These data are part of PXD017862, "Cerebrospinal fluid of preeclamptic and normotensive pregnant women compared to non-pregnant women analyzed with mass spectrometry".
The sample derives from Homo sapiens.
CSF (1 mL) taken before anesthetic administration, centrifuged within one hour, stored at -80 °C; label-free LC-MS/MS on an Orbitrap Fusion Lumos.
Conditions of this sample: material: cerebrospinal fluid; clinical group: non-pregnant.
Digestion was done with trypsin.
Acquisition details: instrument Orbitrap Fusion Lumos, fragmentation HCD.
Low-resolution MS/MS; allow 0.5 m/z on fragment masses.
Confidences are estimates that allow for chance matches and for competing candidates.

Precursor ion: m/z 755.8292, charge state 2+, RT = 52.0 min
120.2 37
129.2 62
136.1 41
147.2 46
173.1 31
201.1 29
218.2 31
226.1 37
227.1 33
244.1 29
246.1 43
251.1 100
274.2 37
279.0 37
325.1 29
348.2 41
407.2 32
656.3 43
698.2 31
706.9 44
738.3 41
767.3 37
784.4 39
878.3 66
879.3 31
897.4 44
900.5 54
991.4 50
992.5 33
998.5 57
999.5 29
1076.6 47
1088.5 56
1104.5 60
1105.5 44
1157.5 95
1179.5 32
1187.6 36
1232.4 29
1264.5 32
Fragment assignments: 251.1 [a_2]; 129.2 [y_1-H2O]; 998.5 [y_9]; 147.2 [y_1]; 897.4 [y_8]; 656.3 [y_6]; 348.2 [b_3-H2O]; 136.1 [immonium Y]; 784.4 [y_7]; 120.2 [immonium F]; 279.0 [b_2]; 999.5 [y_9 13C]; 1232.4 [y_11]
Shortlist:
1. DYSFTIQAYDCGK	99%
Mods: none; Molecular formula: C67H95N15O23S; Theoretical neutral mass: 1509.6446 Da; Intensity explained: 35%; Bonds covered: 6 of 12; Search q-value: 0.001; Observed mass: 1509.644 Da; Order not shown by the fragments: D1-Y2, S3-F4, A8-G12